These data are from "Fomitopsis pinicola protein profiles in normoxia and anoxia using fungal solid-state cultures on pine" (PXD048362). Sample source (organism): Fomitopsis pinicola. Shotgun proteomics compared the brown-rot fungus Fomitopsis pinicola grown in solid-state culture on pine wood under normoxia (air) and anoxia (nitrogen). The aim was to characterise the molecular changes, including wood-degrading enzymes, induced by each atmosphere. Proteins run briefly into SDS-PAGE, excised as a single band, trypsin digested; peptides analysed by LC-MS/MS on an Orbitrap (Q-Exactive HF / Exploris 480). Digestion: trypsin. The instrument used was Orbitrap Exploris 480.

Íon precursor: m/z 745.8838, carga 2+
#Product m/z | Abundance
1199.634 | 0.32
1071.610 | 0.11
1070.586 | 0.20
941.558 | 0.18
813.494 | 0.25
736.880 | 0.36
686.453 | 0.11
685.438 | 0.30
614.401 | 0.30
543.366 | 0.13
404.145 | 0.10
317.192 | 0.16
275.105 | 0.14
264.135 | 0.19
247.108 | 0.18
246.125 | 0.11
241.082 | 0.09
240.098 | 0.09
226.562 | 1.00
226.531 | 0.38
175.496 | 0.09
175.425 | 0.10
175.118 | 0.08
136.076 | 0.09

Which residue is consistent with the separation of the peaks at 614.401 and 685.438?
The spacing comes out at 71.037. That corresponds to alanine (A), residue mass 71.037.

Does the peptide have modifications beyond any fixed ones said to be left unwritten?
The answer is no.

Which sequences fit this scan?
QYEEQQAALLAAR - 0.99

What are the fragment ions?
175.118 (y1), 317.192 (y3), 543.366 (y5), 614.401 (y6), 685.438 (y7), 813.494 (y8), 941.558 (y9), 1070.586 (y10), 1199.634 (y11), 275.105 (b2-NH3), 404.145 (b3-NH3), 264.135 (a2), 736.880 (prec-H2O²⁺), 136.076 (imm Y)

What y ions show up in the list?
y1, y3, y5, y6, y7, y8, y9, y10 and y11.

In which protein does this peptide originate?
Cytoskeleton assembly control protein (DAEQUDRAFT_16941, A0A165UJH6, Daedalea quercina), residues 327 to 339 (shared; other genes: 1).

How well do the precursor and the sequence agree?
Calculated m/z 745.8835 implies an error of +0.4 ppm.